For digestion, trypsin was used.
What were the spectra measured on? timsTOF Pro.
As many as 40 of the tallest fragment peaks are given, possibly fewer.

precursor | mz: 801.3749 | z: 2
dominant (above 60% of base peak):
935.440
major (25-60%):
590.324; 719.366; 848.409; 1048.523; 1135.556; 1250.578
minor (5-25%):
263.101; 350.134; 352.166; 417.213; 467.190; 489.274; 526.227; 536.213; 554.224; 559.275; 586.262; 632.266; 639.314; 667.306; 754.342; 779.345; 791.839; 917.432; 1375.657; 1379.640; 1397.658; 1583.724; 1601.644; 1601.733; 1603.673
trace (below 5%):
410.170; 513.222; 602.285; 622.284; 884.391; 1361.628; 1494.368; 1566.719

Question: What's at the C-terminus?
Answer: R, that is, arginine.

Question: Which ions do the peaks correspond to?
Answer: y5 at 489.274, y6 +T at 590.324, y7 +E at 719.366, y8 +E at 848.409, y9 +S at 935.440, y10 +L at 1048.523, y11 +S at 1135.556, y12 +D at 1250.578, y13 +F at 1397.658, b3 +GFF at 352.166, b4 +D at 467.190, b5 +S at 554.224, b6 +L at 667.306, b7 +S at 754.342, y9-H2O at 917.432, y11-H2O^2+ at 559.275, y13-H2O at 1379.640, b5-H2O at 536.213, a5 at 526.227, a6 at 639.314, precursor at 1601.733, internal-FD at 263.101, internal-FDS at 350.134, internal-FFD at 410.170

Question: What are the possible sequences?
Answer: GFFDSLSEETGSGLR (prob. 99%)

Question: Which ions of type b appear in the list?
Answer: b3, b4, b5, b6 and b7.